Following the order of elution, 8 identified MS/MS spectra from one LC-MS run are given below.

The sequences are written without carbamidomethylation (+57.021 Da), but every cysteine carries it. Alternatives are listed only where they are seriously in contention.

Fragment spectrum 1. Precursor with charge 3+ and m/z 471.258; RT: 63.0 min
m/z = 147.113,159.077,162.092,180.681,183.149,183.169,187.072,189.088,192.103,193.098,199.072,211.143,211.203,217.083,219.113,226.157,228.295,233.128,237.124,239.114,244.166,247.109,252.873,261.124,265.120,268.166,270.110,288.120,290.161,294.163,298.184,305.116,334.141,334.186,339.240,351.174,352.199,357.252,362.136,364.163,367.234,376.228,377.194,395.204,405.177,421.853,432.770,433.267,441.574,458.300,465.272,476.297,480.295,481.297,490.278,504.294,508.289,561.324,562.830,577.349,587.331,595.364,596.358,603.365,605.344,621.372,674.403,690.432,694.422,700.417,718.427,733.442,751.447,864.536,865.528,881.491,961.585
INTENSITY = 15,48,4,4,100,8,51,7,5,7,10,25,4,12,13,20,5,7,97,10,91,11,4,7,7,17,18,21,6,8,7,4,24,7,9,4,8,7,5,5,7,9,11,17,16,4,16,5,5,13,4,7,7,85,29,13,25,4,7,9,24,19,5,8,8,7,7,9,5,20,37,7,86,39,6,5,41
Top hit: ADTYPIGVHTLPK
P(correct): 99%
Alternatives: none found
Fragment ions: {"147.113": "y1", "159.077": "a2", "183.149": "PI-CO internal", "187.072": "b2", "189.088": "DT-CO internal", "199.072": "DT-H2O internal", "211.143": "PI internal", "217.083": "DT internal", "226.157": "y2-H2O", "233.128": "YP-CO internal", "237.124": "TY-CO internal", "239.114": "HT internal", "244.166": "y2", "247.109": "TY-H2O internal", "261.124": "YP internal", "265.120": "TY internal", "268.166": "PIG internal", "270.110": "b3-H2O", "288.120": "b3", "298.184": "y5^2", "334.186": "HTL-H2O internal", "339.240": "y3-H2O", "352.199": "HTL internal", "357.252": "y3", "367.234": "PIGV internal", "376.228": "y7^2", "395.204": "GVHT internal", "432.770": "y8^2", "458.300": "y4", "481.297": "y9^2", "504.294": "PIGVH internal", "562.830": "y10^2", "577.349": "y5-H2O", "595.364": "y5", "605.344": "PIGVHT internal", "694.422": "y6", "733.442": "y7-H2O", "751.447": "y7", "864.536": "y8", "961.585": "y9"}

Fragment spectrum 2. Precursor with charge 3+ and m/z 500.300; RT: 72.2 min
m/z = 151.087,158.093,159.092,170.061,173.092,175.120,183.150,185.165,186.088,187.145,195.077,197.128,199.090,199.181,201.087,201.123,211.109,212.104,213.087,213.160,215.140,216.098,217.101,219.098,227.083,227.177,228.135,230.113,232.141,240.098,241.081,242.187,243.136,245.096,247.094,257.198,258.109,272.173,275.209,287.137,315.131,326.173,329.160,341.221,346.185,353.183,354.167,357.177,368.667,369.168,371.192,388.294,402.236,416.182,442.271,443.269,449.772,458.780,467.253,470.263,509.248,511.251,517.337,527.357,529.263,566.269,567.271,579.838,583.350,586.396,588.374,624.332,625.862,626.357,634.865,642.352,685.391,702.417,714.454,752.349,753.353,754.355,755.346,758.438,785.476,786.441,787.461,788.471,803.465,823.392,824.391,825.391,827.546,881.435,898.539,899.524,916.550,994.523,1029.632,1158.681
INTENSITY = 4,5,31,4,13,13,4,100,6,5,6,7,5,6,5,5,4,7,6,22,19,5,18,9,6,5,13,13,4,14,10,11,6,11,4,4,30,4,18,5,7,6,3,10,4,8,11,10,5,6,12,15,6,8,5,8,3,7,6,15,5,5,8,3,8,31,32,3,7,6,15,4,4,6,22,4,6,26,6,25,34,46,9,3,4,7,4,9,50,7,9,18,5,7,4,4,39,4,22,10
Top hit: LVQEILTNAELKK
P(correct): 99%
Alternatives: none found
Fragment ions: {"185.165": "a2", "213.160": "b2", "257.198": "y2-H2O", "275.209": "y2", "287.137": "TNA internal", "315.131": "NAE internal", "341.221": "b3", "353.183": "QEI-H2O internal", "357.177": "VQE internal", "371.192": "QEI internal", "388.294": "y3", "402.236": "y7^2", "416.182": "TNAE internal", "442.271": "a4", "449.772": "y8-H2O^2", "458.780": "y8^2", "470.263": "b4", "517.337": "y4", "579.838": "y10^2", "583.350": "b5", "588.374": "y5", "634.865": "y11-H2O^2", "685.391": "y6-NH3", "702.417": "y6", "786.441": "y7-NH3", "803.465": "y7", "898.539": "y8-H2O", "899.524": "y8-NH3", "916.550": "y8", "1029.632": "y9", "1158.681": "y10"}

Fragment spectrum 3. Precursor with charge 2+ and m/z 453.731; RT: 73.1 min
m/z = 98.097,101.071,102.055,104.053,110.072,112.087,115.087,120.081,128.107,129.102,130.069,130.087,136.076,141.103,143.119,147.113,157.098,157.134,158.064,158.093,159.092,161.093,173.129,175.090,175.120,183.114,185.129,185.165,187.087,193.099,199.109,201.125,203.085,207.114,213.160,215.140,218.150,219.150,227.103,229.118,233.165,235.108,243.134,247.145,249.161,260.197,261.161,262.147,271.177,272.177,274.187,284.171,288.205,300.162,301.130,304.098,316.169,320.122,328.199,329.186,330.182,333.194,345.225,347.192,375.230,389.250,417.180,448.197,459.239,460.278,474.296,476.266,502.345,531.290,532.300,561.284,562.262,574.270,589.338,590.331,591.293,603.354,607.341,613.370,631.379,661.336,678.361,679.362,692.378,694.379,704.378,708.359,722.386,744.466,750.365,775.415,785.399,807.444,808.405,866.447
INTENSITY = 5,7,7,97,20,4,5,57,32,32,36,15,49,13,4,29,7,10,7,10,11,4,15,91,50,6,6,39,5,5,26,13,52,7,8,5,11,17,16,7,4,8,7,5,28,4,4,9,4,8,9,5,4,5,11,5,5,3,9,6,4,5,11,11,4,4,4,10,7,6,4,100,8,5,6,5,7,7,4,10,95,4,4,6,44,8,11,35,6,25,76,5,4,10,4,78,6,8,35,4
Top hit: MAIDMGLR
P(correct): 99%
Alternatives: none found
Fragment ions: {"104.053": "M immonium", "112.087": "R-NH3 immonium", "157.134": "AI-CO internal", "158.093": "y1-NH3", "175.090": "a2", "175.120": "y1", "185.129": "AI internal", "201.125": "ID-CO internal", "203.085": "b2", "229.118": "ID internal", "271.177": "y2-NH3", "288.205": "y2", "304.098": "DMG internal", "316.169": "b3", "328.199": "y3-NH3", "345.225": "y3", "417.180": "IDMG internal", "459.239": "y4-NH3", "476.266": "y4", "574.270": "y5-NH3", "591.293": "y5", "704.378": "y6", "775.415": "y7"}

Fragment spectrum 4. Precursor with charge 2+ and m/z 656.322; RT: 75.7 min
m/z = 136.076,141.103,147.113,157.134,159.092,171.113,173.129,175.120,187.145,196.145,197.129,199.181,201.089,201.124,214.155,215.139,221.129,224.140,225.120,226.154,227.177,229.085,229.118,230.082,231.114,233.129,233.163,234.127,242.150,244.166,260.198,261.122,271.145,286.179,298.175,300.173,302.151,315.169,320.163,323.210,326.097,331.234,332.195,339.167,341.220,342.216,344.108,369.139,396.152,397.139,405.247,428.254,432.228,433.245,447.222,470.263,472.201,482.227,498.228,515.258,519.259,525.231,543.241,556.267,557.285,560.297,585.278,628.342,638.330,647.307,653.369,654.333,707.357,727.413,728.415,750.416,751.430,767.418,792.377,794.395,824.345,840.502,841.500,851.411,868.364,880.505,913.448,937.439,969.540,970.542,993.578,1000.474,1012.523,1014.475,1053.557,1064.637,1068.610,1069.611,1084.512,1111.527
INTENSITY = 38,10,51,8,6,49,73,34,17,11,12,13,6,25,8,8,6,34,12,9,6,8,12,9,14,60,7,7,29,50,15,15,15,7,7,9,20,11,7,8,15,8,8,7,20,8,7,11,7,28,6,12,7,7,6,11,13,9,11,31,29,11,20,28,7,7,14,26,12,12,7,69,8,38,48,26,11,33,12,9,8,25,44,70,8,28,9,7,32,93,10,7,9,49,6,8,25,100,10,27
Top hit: SIPYGSFQGMPK
P(correct): 99%
Alternatives: none found
Fragment ions: {"136.076": "Y immonium", "147.113": "y1", "173.129": "a2", "201.124": "b2", "226.154": "y2-H2O", "244.166": "y2", "298.175": "b3", "432.228": "y4", "556.267": "y10^2", "707.357": "y6", "794.395": "y7", "851.411": "y8", "937.439": "b9", "1014.475": "y9", "1111.527": "y10"}

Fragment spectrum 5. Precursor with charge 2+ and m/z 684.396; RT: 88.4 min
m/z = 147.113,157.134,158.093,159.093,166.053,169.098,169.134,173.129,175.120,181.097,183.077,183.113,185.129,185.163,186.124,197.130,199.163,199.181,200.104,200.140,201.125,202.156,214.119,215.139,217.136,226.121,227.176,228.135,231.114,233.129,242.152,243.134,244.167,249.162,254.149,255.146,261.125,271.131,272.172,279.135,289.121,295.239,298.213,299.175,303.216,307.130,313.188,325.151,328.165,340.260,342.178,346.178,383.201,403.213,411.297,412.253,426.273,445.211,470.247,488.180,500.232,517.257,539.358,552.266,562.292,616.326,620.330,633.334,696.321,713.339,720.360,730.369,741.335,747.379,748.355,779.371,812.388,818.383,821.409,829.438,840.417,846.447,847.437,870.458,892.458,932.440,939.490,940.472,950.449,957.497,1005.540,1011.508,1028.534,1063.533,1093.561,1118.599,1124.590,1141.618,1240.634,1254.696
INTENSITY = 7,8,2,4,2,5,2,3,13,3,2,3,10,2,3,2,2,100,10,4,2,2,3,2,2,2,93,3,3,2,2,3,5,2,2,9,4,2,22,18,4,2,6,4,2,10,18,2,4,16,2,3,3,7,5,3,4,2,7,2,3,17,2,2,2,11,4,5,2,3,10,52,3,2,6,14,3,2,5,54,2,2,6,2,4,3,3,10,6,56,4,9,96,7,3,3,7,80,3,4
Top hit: IIIAQVNVNMPR
P(correct): 99%
Alternatives: none found
Fragment ions: {"157.134": "IA-CO internal", "158.093": "y1-NH3", "175.120": "y1", "185.129": "IA internal", "186.124": "VN-CO internal", "199.181": "a2", "200.104": "AQ internal", "200.140": "QV-CO internal", "214.119": "VN internal", "227.176": "b2", "228.135": "QV internal", "255.146": "y2-NH3", "272.172": "y2", "298.213": "IIA internal", "299.175": "AQV internal", "313.188": "IAQ internal", "328.165": "NVN internal", "340.260": "b3", "342.178": "QVN internal", "403.213": "y3", "411.297": "b4", "426.273": "IIAQ internal", "500.232": "y4-NH3", "517.257": "y4", "539.358": "b5", "616.326": "y5", "713.339": "y6-NH3", "730.369": "y6", "829.438": "y7", "940.472": "y8-NH3", "957.497": "y8", "1011.508": "y9-NH3", "1028.534": "y9", "1124.590": "y10-NH3", "1141.618": "y10", "1254.696": "y11"}
Apparently also in the isolation window: QFNDALELGTIVNASGDRK [z=3] - y1 147.113, y2 303.216, y5 562.292, y6 633.334, y7 747.379, y8 846.447

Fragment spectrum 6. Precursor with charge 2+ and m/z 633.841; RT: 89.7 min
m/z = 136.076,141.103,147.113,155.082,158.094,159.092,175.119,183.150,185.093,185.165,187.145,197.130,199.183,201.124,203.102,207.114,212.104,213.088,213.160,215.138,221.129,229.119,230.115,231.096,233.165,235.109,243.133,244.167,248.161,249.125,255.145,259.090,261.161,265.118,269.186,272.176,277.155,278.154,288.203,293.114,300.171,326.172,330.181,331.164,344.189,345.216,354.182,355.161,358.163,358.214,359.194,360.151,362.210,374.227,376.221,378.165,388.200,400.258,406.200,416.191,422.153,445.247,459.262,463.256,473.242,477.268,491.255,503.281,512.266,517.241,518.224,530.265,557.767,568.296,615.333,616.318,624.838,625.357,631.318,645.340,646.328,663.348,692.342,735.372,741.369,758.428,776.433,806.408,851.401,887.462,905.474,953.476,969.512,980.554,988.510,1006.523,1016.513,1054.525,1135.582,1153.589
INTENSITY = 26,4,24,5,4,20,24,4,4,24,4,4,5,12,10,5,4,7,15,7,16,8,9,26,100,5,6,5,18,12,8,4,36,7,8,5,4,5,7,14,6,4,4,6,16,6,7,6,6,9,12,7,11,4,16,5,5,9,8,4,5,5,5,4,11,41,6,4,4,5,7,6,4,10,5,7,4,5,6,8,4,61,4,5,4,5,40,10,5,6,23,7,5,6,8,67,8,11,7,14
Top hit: LFTEIWTQTK
P(correct): 99%
Alternatives: none found
Fragment ions: {"147.113": "y1", "159.092": "W immonium", "212.104": "TQ-H2O internal", "215.138": "EI-CO internal", "221.129": "FT-CO internal", "230.115": "TQ internal", "233.165": "a2", "243.133": "EI internal", "248.161": "y2", "249.125": "FT internal", "261.161": "b2", "272.176": "IW-CO internal", "300.171": "IW internal", "331.164": "TQT internal", "358.214": "y3-H2O", "359.194": "y3-NH3", "362.210": "b3", "376.221": "y3", "378.165": "FTE internal", "416.191": "WTQ internal", "459.262": "y4-H2O", "463.256": "a4", "473.242": "b4-H2O", "477.268": "y4", "491.255": "b4", "517.241": "WTQT internal", "530.265": "TEIW internal", "568.296": "y9-H2O^2", "624.838": "parent-H2O^2", "645.340": "y5-H2O", "646.328": "y5-NH3", "663.348": "y5", "758.428": "y6-H2O", "776.433": "y6", "887.462": "y7-H2O", "905.474": "y7", "988.510": "y8-H2O", "1006.523": "y8", "1135.582": "y9-H2O", "1153.589": "y9"}

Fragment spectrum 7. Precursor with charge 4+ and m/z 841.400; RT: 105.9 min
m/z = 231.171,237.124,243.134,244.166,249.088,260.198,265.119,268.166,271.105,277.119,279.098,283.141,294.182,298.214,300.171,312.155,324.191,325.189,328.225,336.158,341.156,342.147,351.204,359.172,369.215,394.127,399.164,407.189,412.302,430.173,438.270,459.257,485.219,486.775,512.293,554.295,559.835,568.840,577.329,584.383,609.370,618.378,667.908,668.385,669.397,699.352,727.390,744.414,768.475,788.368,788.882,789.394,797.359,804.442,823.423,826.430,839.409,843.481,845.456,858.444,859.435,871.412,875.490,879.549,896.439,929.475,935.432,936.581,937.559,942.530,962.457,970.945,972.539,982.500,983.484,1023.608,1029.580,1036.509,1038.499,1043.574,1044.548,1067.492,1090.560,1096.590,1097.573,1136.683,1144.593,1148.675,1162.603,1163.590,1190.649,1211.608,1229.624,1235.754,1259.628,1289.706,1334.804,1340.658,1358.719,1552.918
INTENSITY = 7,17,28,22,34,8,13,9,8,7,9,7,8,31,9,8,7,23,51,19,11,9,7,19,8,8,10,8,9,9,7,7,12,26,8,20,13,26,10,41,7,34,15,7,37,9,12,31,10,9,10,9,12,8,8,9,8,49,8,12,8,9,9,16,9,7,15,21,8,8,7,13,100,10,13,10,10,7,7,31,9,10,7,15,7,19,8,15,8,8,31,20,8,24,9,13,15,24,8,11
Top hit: NPFGPSVPHPGFEETFEAYDDSVVCPQVIK
P(correct): 90%
Alternatives: none found
Fragment ions: {"244.166": "y4^2", "260.198": "y2", "325.189": "PQV internal", "341.156": "b3-H2O", "342.147": "b3-NH3", "359.172": "b3", "394.127": "YDD internal", "399.164": "b4-NH3", "438.270": "PQVI internal", "485.219": "VCPQ internal", "584.383": "y5", "699.352": "b7", "727.390": "y6-NH3", "744.414": "y6", "788.368": "b15-H2O^2", "797.359": "b15^2", "843.481": "y7", "935.432": "b17^2", "942.530": "y8", "970.945": "b18^2", "1029.580": "y9", "1144.593": "y10", "1259.628": "y11"}

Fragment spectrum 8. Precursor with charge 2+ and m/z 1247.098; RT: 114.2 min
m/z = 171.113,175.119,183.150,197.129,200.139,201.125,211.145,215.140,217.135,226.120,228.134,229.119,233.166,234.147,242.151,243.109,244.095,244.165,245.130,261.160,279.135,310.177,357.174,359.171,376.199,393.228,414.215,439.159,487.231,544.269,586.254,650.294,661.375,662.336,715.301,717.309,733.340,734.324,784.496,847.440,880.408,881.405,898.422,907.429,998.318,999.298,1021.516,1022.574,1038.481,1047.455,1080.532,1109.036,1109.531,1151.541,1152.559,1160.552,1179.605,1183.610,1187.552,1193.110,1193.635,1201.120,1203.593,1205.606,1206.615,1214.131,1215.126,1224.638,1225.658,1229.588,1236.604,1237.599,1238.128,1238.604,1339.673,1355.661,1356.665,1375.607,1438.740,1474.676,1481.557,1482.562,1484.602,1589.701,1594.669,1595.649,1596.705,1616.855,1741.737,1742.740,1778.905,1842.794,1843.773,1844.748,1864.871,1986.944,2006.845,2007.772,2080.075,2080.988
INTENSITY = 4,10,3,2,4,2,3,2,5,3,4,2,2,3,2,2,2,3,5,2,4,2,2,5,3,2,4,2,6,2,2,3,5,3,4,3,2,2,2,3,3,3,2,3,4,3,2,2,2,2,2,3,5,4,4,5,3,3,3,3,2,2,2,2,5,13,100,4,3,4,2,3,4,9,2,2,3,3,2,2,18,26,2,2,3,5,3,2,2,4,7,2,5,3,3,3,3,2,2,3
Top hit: YLHGDEPGWVDYTLWPFLER
P(correct): 90%
Alternatives: none found
Fragment ions: {"175.119": "y1", "414.215": "b3", "586.254": "b5", "661.375": "y5", "715.301": "b6", "847.440": "y6", "1109.036": "y18^2", "1109.531": "y18^2 M+1", "1206.615": "y9-H2O", "1224.638": "y9", "1238.604": "parent-NH3^2", "1339.673": "y10", "1438.740": "y11", "1778.905": "y14"}

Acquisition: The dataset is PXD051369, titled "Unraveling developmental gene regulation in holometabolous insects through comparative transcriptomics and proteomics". Sample source (organism): Bombyx mori. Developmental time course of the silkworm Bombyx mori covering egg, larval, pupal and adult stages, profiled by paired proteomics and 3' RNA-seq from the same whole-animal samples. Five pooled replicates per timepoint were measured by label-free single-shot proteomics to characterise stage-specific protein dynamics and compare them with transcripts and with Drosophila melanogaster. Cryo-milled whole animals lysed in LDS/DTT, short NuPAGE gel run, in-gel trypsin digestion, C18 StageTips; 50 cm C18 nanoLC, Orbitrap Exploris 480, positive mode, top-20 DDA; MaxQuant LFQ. Recorded for this sample: material: whole animal; time: pupa, day 3 post-pupation; stage: pupa. The proteins were cleaved with trypsin. Fragmentation by HCD; spectra measured on Orbitrap Exploris 480.